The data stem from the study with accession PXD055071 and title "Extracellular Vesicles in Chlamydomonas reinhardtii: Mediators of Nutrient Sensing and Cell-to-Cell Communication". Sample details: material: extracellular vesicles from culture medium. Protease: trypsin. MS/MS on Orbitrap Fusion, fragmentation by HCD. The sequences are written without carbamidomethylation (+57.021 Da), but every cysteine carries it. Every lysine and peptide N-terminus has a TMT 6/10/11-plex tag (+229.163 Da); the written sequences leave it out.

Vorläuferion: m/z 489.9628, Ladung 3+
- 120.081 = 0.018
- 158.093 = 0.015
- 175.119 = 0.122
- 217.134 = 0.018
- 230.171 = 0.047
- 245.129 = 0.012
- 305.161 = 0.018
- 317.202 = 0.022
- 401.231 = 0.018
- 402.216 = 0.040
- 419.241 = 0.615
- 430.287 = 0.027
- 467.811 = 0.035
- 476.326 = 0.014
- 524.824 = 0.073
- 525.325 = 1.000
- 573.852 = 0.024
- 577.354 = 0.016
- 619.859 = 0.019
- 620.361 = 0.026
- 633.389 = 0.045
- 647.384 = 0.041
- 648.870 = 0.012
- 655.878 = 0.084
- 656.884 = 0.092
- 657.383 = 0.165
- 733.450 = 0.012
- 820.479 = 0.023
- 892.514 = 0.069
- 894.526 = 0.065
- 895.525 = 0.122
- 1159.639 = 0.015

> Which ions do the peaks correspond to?
- immonium F, 120.081
- y1-NH3, 158.093
- y1, 175.119
- PF-CO internal, 217.134
- whole tag, 230.171
- PF internal, 245.129
- y2-NH3, 305.161
- b1, 317.202
- y3-H2O, 401.231
- y3-NH3, 402.216
- y3, 419.241
- b2, 430.287
- b4++, 467.811
- b5++, 525.325
- b6++, 573.852
- b3, 577.354
- FKD internal, 620.361
- b7++, 647.384
- IFKD internal, 733.450

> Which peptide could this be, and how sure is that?
SIFKDPFR - 99%

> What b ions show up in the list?
b1, b2, b3, b4, b5, b6 and b7.

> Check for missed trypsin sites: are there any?
1, located after K4.

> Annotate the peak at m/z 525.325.
m/z 525.325 = b5++; the first 5 residues (SIFKD), charge 2+.

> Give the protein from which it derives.
Glutamine synthetase cytosolic isozyme (GLN1, Q42688), residues 95 to 102; number of other genes with the same peptide: 1.